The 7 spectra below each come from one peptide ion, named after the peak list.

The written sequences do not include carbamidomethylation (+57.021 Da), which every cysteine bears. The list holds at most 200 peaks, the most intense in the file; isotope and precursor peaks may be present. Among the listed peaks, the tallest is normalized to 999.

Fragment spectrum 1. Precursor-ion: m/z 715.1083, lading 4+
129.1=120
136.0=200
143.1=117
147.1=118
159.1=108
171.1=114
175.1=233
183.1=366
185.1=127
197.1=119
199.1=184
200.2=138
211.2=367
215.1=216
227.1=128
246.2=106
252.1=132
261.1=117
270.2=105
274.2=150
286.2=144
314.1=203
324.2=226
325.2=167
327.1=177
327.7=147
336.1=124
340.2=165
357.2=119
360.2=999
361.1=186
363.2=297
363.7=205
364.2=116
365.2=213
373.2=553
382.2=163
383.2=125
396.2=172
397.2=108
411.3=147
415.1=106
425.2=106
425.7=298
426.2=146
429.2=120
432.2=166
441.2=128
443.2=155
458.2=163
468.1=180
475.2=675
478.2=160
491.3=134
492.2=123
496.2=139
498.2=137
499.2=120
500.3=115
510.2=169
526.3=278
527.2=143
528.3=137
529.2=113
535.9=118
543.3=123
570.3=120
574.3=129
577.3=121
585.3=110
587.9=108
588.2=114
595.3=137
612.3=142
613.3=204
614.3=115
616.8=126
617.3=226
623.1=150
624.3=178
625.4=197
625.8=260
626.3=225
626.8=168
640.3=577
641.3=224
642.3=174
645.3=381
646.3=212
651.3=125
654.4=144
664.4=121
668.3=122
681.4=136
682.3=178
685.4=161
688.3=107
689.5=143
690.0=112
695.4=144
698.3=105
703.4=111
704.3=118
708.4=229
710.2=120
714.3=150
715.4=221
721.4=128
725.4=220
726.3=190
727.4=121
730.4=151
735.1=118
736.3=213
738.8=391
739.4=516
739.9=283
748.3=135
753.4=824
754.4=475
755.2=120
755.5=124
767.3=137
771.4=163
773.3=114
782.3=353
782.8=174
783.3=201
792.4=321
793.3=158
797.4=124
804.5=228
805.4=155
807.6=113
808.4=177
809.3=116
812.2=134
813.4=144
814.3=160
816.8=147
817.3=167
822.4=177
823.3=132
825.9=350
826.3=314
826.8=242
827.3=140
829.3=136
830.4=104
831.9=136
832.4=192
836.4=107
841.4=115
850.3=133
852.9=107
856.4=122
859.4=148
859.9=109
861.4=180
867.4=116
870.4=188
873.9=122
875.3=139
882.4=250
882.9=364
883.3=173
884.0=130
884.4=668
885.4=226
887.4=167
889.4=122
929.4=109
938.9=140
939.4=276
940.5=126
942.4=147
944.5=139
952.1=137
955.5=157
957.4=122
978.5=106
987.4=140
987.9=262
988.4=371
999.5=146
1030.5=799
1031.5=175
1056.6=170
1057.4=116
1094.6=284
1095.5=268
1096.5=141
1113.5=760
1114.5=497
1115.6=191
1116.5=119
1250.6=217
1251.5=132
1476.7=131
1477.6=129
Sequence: GAFIHNIMPLISSPEHGTYFGLN(+0.98)GQR, probable
Measured neutral mass: 2856.404 Da
Assigned peaks: 129.1 (b2); 136.0 (Y immonium); 175.1 (y1); 360.2 (y3); 361.1 (y3 M+1); 458.2 (y4-NH3); 475.2 (y4); 526.3 (b5); 570.3 (y5-H2O); 588.2 (y5); 640.3 (b6); 641.3 (b6 M+1); 645.3 (y6); 646.3 (y6 M+1); 736.3 (b7-NH3); 738.8 (y13++); 753.4 (b7); 754.4 (b7 M+1); 782.3 (y14++); 792.4 (y7); 793.3 (y7 M+1); 804.5 (b15++); 825.9 (y15++); 867.4 (b8-NH3); 882.4 (y16++); 884.4 (b8); 885.4 (b8 M+1); 938.9 (y17++); 952.1 (b18++); 955.5 (y8); 1056.6 (y9); 1057.4 (y9 M+1); 1094.6 (b10); 1113.5 (y10); 1114.5 (y10 M+1); 1250.6 (y11); 1251.5 (y11 M+1); 1476.7 (y13); 1477.6 (y13 M+1)

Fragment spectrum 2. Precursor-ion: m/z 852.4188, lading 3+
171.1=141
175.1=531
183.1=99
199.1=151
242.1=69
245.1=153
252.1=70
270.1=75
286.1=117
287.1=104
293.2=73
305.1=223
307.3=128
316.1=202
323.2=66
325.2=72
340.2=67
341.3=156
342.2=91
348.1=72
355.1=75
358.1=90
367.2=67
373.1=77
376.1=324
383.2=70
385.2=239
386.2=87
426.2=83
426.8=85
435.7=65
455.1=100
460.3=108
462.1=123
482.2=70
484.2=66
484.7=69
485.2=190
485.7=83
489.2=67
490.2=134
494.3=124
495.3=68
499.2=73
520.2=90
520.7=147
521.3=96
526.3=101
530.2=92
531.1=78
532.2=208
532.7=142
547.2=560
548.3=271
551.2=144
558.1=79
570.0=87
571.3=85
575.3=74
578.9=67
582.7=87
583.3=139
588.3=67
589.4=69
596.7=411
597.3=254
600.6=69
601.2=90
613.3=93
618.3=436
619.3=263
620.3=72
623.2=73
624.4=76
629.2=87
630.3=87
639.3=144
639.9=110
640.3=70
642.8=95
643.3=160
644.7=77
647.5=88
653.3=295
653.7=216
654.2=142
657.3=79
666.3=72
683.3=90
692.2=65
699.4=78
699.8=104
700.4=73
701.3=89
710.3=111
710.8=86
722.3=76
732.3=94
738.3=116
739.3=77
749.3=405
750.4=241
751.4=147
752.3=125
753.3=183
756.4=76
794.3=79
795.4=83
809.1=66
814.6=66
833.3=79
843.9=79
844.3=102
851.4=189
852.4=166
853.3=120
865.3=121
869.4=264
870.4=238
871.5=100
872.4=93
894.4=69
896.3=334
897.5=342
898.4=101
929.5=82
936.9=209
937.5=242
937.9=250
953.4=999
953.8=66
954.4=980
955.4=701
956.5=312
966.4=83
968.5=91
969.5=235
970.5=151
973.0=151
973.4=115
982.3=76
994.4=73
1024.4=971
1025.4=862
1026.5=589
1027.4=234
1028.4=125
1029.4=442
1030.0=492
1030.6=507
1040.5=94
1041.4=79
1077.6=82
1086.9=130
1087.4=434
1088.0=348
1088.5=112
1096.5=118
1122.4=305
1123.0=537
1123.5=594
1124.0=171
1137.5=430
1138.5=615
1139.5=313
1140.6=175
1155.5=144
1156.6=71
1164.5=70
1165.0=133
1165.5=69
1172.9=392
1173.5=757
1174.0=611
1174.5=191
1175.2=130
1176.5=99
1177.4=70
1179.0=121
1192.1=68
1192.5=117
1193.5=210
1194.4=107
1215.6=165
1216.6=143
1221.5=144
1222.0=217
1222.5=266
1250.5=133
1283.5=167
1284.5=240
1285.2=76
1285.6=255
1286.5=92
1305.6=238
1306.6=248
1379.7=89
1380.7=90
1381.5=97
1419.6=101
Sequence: IPTADNASVVADEILAGFMAGSIDR with a sodium ion in place of a proton (+21.982 Da) (unlocalised), probable
Measured neutral mass: 2554.235 Da
Assigned peaks: 175.1 (y1); 183.1 (a2); 383.2 (b4); 385.2 (y3-H2O); 490.2 (y4); 530.2 (y5-NH3); 547.2 (y5); 548.3 (y5 M+1); 601.2 (y6-NH3); 618.3 (y6); 653.3 (b13++); 666.3 (b7-NH3); 683.3 (b7); 732.3 (y7-NH3); 749.3 (y7); 750.4 (y7 M+1); 753.3 (b8-NH3); 794.3 (y15++); 843.9 (y16++); 869.4 (b9); 896.3 (y8); 936.9 (y18++); 953.4 (y9); 968.5 (b10); 969.5 (b19++); 1024.4 (y10); 1030.0 (y20++); 1087.4 (y21++); 1123.0 (y22++); 1137.5 (y11); 1173.5 (y23++); 1176.5 (b12); 1177.4 (b12 M+1); 1221.5 (y24++); 1305.6 (b13); 1379.7 (y13); 1380.7 (y13 M+1)

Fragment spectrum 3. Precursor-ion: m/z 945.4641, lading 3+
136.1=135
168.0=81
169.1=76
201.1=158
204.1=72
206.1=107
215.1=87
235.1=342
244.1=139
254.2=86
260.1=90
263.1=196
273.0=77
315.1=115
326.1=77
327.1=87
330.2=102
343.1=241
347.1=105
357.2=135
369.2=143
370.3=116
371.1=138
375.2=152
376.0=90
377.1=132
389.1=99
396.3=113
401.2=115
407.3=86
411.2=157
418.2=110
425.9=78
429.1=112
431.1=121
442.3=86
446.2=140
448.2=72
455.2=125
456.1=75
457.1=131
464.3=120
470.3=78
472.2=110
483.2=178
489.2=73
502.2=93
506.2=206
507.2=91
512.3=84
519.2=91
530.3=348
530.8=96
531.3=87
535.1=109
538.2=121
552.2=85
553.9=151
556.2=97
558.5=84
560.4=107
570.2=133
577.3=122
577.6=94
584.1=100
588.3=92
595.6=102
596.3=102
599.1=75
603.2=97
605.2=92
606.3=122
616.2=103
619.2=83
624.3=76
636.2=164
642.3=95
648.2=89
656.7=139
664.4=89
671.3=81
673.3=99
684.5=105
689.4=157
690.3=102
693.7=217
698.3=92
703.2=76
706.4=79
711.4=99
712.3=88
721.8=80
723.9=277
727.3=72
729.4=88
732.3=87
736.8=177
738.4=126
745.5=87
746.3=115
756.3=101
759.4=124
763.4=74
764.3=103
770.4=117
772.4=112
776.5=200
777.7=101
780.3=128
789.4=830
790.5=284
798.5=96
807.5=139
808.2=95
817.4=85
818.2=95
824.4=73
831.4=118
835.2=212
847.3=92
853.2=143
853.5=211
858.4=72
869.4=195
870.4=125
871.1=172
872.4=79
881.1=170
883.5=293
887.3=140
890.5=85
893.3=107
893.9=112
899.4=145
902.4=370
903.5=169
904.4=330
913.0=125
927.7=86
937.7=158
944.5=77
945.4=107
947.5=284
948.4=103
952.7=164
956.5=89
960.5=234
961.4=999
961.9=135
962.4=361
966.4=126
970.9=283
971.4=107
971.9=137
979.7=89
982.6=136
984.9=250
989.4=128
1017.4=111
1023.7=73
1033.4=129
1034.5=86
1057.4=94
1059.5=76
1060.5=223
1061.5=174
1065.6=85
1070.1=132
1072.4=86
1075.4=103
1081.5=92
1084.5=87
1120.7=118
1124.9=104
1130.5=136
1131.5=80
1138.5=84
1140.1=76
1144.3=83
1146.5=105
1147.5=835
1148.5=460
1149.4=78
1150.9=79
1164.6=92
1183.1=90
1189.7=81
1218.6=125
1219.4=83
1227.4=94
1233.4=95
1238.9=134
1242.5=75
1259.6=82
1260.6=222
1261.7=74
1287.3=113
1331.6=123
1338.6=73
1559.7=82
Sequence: YVNEVTPSANISANNISVGN(+0.98)GSDELIR, probable
Measured neutral mass: 2833.370 Da
Assigned peaks: 235.1 (a2); 263.1 (b2); 377.1 (b3); 401.2 (y3); 489.2 (b4-NH3); 506.2 (b4); 507.2 (b4 M+1); 512.3 (y4-H2O); 530.3 (y4); 605.2 (b5); 706.4 (b6); 732.3 (y6); 780.3 (y15++); 789.4 (y7); 790.5 (y7 M+1); 872.4 (b8-H2O); 890.5 (b8); 904.4 (y8); 937.7 (y18++ or b18++); 961.4 (y9 or b9); 1023.7 (b20++); 1057.4 (b10-H2O); 1060.5 (y10); 1061.5 (y10 M+1); 1130.5 (y11-NH3); 1131.5 (y11-NH3 M+1); 1147.5 (y11); 1148.5 (y11 M+1); 1260.6 (y12); 1261.7 (y12 M+1); 1559.7 (y15)

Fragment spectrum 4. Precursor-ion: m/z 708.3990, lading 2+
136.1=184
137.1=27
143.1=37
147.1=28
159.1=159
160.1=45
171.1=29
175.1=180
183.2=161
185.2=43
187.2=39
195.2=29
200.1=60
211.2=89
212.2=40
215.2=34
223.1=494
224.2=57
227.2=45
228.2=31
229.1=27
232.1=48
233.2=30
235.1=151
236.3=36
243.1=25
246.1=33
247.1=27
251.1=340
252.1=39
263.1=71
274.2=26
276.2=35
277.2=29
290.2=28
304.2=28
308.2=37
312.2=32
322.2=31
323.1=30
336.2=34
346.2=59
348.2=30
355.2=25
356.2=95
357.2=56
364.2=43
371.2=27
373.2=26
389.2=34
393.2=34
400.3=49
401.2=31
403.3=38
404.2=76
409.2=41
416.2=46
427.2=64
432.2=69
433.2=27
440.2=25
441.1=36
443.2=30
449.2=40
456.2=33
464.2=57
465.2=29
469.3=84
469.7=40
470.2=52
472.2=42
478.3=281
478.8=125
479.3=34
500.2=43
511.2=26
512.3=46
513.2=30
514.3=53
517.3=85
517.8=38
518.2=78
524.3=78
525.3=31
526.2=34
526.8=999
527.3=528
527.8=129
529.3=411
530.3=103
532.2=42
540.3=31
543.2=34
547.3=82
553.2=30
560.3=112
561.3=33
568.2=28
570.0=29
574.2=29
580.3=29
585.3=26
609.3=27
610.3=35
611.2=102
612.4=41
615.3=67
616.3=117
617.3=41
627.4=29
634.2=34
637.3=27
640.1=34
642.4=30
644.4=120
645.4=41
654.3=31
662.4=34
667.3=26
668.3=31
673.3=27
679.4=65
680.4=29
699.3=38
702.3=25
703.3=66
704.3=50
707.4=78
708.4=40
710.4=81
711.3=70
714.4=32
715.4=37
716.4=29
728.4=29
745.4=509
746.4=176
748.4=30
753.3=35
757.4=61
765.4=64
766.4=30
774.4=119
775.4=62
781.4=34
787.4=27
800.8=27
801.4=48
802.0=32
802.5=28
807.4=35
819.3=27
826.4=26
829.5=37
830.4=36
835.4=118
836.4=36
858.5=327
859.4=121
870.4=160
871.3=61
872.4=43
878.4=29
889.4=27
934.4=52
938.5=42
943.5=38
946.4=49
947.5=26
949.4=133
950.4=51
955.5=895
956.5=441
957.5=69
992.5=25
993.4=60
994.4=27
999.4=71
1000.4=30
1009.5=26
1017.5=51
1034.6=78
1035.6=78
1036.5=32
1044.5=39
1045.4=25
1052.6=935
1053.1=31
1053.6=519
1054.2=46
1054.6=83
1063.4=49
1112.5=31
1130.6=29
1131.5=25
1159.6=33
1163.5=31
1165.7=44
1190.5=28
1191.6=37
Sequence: SYLPPLTDLQIR, secure
Measured neutral mass: 1414.783 Da
Peptide ends: one end was not made by the enzyme
Assigned peaks: 136.1 (Y immonium); 175.1 (y1); 223.1 (a2); 251.1 (b2); 336.2 (a3); 346.2 (b3-H2O); 364.2 (b3); 416.2 (y3); 443.2 (b4-H2O); 469.3 (y8-H2O++); 478.3 (y8++); 526.8 (y9++); 529.3 (y4); 530.3 (y4 M+1); 540.3 (b5-H2O); 644.4 (y5); 645.4 (y5 M+1); 745.4 (y6); 746.4 (y6 M+1); 858.5 (y7); 859.4 (y7 M+1); 955.5 (y8); 956.5 (y8 M+1); 1034.6 (y9-H2O); 1052.6 (y9); 1165.7 (y10)

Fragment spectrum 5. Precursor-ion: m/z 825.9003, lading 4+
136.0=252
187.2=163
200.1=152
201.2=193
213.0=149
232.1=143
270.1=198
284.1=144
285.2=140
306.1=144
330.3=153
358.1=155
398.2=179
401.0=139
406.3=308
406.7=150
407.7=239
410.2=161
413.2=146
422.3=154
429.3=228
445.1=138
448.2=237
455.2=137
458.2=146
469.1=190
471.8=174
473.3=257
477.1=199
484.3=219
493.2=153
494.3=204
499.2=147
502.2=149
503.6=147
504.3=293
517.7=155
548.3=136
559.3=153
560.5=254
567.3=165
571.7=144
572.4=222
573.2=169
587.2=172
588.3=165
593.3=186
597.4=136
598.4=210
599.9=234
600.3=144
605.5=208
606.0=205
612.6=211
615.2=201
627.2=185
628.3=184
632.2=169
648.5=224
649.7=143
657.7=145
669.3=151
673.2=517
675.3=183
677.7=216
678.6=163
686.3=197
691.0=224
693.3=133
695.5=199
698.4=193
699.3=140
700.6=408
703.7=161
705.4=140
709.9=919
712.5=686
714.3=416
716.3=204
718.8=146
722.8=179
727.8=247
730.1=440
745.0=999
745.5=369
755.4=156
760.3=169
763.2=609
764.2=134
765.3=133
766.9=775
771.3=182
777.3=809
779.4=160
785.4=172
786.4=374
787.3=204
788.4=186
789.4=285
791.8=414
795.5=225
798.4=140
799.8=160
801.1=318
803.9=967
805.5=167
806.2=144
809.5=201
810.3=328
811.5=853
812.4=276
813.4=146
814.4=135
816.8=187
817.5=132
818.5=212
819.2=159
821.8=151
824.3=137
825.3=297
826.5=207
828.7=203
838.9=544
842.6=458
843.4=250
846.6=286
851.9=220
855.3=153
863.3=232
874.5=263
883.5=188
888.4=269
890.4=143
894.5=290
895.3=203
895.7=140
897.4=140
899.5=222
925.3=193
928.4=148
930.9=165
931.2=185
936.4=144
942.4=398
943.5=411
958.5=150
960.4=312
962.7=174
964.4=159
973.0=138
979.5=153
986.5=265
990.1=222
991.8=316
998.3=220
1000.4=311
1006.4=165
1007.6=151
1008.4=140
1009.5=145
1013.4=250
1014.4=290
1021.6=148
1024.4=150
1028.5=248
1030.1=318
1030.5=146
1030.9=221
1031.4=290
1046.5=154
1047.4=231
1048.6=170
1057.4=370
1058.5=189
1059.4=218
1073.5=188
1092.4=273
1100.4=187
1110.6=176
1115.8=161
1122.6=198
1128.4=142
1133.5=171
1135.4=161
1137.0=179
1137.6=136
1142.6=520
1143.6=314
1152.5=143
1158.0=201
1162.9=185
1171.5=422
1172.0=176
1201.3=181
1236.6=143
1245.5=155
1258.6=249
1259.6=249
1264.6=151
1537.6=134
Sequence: LRDVLDTEAEVDEEDRNNIDM(+15.99)PPINGSVK isolated at M+1, secure
Measured neutral mass: 3299.572 Da (M+1 peak)
Assigned peaks: 406.3 (y8++); 484.3 (b4); 504.3 (y5); 597.4 (b5); 712.5 (b6); 714.3 (y7); 763.2 (y20+++); 786.4 (y14++); 811.5 (y8); 812.4 (y8 M+1); 942.4 (b8); 943.5 (b16++); 958.5 (y9); 1000.4 (b17++); 1013.4 (b9); 1030.1 (y18++); 1057.4 (b18++); 1073.5 (y10); 1142.6 (b10); 1143.6 (b10 M+1); 1171.5 (b20++)

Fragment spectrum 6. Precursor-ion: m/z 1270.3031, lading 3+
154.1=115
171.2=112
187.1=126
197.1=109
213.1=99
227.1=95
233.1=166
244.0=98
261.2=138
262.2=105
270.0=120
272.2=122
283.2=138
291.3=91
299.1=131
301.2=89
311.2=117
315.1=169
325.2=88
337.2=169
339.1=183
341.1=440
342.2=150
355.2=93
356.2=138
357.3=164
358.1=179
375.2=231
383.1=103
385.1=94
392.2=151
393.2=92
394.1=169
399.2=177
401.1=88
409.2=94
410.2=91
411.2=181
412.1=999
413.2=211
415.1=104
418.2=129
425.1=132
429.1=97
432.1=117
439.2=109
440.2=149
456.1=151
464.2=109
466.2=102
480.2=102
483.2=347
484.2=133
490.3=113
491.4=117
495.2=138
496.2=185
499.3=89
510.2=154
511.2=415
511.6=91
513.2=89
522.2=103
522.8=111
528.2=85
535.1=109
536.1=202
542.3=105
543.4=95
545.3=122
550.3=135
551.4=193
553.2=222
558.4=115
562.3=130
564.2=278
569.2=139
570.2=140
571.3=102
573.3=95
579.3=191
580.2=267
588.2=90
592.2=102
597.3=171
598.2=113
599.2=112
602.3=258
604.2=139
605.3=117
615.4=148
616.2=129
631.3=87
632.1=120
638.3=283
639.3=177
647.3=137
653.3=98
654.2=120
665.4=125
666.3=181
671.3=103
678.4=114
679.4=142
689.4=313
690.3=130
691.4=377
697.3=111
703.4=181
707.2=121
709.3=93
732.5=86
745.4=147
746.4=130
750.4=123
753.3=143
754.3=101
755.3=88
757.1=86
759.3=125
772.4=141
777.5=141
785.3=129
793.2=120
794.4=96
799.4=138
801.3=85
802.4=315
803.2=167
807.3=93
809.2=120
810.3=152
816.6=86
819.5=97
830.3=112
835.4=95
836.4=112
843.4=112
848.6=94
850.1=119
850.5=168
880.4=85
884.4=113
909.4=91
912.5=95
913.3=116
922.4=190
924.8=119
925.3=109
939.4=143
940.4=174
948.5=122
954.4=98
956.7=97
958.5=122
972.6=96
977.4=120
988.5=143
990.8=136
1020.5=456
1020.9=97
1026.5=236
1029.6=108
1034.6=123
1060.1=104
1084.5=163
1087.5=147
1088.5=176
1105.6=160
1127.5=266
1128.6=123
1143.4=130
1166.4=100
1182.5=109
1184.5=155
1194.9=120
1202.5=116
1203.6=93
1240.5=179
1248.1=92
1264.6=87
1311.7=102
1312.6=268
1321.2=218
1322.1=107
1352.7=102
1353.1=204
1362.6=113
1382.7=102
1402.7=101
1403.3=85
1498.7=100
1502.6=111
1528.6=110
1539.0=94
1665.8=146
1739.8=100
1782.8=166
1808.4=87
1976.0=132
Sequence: QGN(+0.98)GAVSVIDYPEGPDGLPVLEVM(+15.99)NITSHLSGGILDK, probable
Measured neutral mass: 3807.887 Da
Assigned peaks: 341.1 (b4-NH3); 358.1 (b4); 375.2 (y3); 412.1 (b5-NH3); 413.2 (b5-NH3 M+1); 429.1 (b5); 510.2 (b6-H2O); 511.2 (b6-NH3); 528.2 (b6); 545.3 (y5); 602.3 (y6); 615.4 (b7); 689.4 (y7); 690.3 (y7 M+1); 697.3 (b8-NH3); 802.4 (y8); 1020.5 (y19++); 1026.5 (y10); 1087.5 (b11-H2O); 1088.5 (b11-NH3); 1184.5 (b12-H2O); 1202.5 (b12); 1203.6 (b12 M+1); 1352.7 (y26++)

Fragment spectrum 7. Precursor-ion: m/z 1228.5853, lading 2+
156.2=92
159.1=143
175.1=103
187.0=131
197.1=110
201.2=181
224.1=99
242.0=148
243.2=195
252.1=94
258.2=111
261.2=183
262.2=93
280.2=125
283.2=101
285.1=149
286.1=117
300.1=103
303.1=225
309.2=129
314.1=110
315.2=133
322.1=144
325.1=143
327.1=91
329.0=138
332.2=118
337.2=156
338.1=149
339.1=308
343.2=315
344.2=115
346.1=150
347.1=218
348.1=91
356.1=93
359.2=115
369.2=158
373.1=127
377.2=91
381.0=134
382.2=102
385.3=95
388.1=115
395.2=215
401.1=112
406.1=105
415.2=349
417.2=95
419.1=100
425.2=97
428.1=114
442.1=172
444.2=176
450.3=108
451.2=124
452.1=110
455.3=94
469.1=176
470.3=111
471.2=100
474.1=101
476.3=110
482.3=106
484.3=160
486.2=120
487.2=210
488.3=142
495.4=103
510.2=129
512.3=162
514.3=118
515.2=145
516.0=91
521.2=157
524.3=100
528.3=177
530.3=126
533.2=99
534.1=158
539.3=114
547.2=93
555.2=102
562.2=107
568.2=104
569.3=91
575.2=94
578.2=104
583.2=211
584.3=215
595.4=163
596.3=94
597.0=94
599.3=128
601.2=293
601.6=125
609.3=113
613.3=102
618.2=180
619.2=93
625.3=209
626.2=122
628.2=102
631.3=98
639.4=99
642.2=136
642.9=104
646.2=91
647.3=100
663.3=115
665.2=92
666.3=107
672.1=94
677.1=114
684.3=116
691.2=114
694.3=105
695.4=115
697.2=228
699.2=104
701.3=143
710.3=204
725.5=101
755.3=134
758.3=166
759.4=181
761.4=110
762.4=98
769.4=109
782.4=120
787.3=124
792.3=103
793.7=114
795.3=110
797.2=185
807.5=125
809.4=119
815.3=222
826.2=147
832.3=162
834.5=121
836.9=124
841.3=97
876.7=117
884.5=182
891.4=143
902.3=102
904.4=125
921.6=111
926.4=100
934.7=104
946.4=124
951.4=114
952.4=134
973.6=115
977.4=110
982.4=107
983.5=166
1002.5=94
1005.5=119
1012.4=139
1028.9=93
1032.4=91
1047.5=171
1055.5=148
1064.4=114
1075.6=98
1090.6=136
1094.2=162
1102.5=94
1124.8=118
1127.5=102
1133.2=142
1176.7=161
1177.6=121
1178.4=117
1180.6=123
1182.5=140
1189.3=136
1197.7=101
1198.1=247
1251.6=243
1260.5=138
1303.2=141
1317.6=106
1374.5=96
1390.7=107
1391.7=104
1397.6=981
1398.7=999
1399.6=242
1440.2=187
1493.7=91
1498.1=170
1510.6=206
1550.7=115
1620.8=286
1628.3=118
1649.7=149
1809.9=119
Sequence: CAADDLWLIPTSEVSTMNLYR isolated at M+1, probable
Measured neutral mass: 2455.156 Da (M+1 peak)
Assigned peaks: 159.1 (W immonium); 175.1 (y1); 285.1 (b3-H2O); 303.1 (b3); 451.2 (y3); 533.2 (b5); 547.2 (y4-H2O); 618.2 (a6); 628.2 (b6-H2O); 646.2 (b6); 797.2 (y6); 832.3 (b7); 884.5 (y7); 983.5 (y8); 1397.6 (y12); 1398.7 (y12 M+1); 1510.6 (y13); 1809.9 (y15)

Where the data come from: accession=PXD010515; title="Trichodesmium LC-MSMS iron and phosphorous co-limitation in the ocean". Origin (species): Trichodesmium erythraeum IMS101. Trichodesmium erythraeum IMS101 was grown under replete, iron-limited, phosphorus-limited and Fe/P co-limited conditions. Cell lines had been selected under 380 or 750 ppm CO2 for about 7 years. The study compares label-free proteomes across nutrient and CO2 treatments with three biological replicates each. Conditions of this sample: strain: IMS101. Proteins were subjected to digestion with trypsin. Instrument used: Orbitrap Fusion. Fragment tolerance: 0.5 m/z.